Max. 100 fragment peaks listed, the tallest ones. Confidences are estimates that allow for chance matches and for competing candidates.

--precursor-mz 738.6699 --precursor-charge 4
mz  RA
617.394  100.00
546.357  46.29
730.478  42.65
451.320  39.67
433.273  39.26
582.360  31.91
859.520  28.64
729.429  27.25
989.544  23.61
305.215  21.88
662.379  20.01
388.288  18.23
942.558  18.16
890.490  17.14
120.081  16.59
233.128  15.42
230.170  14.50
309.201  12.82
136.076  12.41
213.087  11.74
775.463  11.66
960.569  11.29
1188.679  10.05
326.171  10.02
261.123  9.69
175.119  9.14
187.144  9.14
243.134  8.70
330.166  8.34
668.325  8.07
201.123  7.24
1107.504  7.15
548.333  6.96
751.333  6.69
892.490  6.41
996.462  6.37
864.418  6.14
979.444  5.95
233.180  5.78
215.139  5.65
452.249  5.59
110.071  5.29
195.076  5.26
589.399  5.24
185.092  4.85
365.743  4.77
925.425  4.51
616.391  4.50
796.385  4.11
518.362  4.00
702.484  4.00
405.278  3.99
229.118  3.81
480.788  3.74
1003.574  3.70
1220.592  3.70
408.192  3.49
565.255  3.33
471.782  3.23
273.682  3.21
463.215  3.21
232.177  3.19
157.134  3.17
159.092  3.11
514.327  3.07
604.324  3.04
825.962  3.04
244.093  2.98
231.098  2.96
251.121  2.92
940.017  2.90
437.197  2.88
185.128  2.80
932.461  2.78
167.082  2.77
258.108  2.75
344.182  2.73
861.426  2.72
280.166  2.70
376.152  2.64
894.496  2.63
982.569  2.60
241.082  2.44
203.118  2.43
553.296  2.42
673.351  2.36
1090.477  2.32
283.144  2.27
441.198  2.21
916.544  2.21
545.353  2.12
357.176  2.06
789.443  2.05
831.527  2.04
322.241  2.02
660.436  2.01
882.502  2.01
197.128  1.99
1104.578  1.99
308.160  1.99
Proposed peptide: (+304.21)-QLALETIDINK(+304.21)DPYFMK(+304.21) (confidence 0.99)
Mods: a TMTpro tag on the N-terminus, a TMTpro tag on K11 and a TMTpro tag on K17; Share of listed intensity explained: 73%; Organism: Homo sapiens; Precursor neutral mass: 2950.650 Da; Order taken from the database: N10-K11
Explained peaks:
120.081,immonium F
136.076,immonium Y
157.134,int LA-CO
185.092,int DP-CO
185.128,int LA
187.144,int TI-CO
197.128,int TI-H2O
201.123,int ID-CO
213.087,int DP
215.139,int TI
229.118,int ID
231.098,int ET
233.128,int PY-CO
243.134,int LE
261.123,int PY
305.215,whole tag
326.171,int LET-H2O
330.166,int TID
344.182,int LET
376.152,int DPY
405.278,a1
408.192,int PYF
433.273,b1
451.320,y1
518.362,a2
546.357,b2
548.333,int K(+304.21)D
582.360,y2
589.399,a3
617.394,b3
660.436,int INK(+304.21)
662.379,int NK(+304.21)D
702.484,a4
729.429,y3
730.478,b4
775.463,int DINK(+304.21)
825.962,y8 2+
831.527,a5
859.520,b5
882.502,y9 2+
892.490,y4
940.017,y10 2+
942.558,b6-H2O
960.569,b6
989.544,y5
1104.578,y6
1188.679,b8

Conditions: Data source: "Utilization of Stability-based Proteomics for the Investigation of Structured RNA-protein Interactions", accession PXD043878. The sample was obtained from Homo sapiens. Sample details: strain: LNCaP; material: nuclear lysate. Proteolytic enzyme: trypsin. Fragmentation: HCD; instrument: Orbitrap Exploris 480.